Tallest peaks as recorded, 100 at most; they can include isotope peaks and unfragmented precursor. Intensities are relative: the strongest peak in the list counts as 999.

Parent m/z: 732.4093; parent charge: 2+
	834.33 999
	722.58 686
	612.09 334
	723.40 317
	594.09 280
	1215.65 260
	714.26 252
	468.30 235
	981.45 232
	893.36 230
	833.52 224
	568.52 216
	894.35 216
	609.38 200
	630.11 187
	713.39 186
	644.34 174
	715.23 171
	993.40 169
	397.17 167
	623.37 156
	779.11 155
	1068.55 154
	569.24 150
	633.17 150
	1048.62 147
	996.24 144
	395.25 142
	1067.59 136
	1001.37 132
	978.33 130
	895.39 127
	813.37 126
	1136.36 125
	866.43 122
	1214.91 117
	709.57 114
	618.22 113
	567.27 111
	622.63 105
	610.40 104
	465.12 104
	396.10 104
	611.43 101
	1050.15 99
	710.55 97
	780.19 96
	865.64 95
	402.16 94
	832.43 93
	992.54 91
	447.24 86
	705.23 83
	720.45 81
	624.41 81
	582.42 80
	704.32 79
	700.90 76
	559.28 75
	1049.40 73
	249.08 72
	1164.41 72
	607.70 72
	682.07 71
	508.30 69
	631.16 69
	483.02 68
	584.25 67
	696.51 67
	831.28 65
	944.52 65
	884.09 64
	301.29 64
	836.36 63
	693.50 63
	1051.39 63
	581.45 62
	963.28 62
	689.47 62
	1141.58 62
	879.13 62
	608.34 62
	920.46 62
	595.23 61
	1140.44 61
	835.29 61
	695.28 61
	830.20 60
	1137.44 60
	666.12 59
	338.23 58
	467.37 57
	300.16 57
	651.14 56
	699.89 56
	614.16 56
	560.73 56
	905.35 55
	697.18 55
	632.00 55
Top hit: TFFSFPAVVAPFK[Label:13C(6)] 99%
Chemical formula: C69[13C]6H104N14O16; Precursor mass error: +5.8 ppm; Bond coverage: 8 of 12; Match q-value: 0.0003; Source protein: Glycine--tRNA ligase (Gars1, Q9CZD3); Location: 593-605; Observed mass: 1462.804 Da; Stretches of unproven order: T1-F2, P6-V8, F12-K13
Fragment matches: [(249.08, "b_2"), (300.16, "y_2"), (397.17, "y_3"), (465.12, "b_4-18"), (468.30, "y_4"), (483.02, "b_4"), (567.27, "y_5"), (608.34, "y_11(2+)"), (612.09, "b_5-18"), (630.11, "b_5"), (631.16, "b_5+i"), (834.33, "y_8"), (835.29, "y_8+i"), (981.45, "y_9"), (1067.59, "b_10"), (1068.55, "y_10"), (1164.41, "b_11"), (1215.65, "y_11")]

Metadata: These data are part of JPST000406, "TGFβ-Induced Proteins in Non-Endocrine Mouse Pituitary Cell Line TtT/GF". The sample was taken from Mus musculus. Recorded for this sample: strain: TtT/GF; material: cultured cells; silac mix: vehicle (light) and SB431542 TGFβ receptor I inhibitor (heavy); fraction: fraction 22. The sample was digested using trypsin. Instrument used: LTQ Orbitrap. Fragments were measured at unit resolution, so match them within 0.5 m/z.